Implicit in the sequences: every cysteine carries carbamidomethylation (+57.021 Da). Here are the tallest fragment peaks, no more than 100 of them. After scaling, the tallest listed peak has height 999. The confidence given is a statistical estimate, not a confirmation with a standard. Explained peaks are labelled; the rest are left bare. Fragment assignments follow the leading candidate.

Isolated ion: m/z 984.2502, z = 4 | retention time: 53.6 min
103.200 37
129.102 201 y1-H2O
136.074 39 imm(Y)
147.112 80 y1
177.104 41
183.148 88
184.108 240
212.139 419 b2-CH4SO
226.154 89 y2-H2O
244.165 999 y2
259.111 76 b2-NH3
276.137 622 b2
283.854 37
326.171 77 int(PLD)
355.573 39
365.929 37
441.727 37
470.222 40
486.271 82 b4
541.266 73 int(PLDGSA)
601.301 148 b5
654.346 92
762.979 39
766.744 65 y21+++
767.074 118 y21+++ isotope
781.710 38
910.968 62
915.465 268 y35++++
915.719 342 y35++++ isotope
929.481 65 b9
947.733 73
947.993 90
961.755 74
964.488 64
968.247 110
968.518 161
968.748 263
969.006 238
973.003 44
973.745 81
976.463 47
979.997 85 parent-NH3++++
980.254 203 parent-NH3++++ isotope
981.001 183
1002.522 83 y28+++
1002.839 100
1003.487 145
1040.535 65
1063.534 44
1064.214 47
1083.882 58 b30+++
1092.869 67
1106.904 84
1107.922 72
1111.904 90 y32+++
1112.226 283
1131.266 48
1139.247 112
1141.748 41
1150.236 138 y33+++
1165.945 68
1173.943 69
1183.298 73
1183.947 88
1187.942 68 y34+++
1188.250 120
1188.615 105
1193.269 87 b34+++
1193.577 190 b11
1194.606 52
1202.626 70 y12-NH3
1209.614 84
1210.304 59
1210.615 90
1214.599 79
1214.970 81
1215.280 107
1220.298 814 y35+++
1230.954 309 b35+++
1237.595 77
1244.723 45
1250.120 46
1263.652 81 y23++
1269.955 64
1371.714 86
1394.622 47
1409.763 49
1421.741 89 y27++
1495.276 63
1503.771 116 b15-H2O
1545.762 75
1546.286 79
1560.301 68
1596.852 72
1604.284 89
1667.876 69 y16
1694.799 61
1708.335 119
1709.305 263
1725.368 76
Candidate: M(ox)KPLDGSALYTGSALDFVRNNLFTSSAGYRAAEGIPK [90%]
Mods: oxidation on M1
Calculated monoisotopic mass: 3932.9731 Da
Precursor mass error: -0.4 ppm
Share of listed intensity explained: 52%
Bond coverage: 14 of 36
Source protein: Collagen alpha-3(VI) chain (COL6A3, P12111)
Protein positions: 515-551
Protein's organism: Homo sapiens
Stretches of unproven order: M1-K2, G6-L9, G12-A14, L15-D16, F17-N21, L22-R30, A31-G34

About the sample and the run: The sample originates from Homo sapiens. The peptides come from proteins digested with trypsin. Fragmentation used: HCD.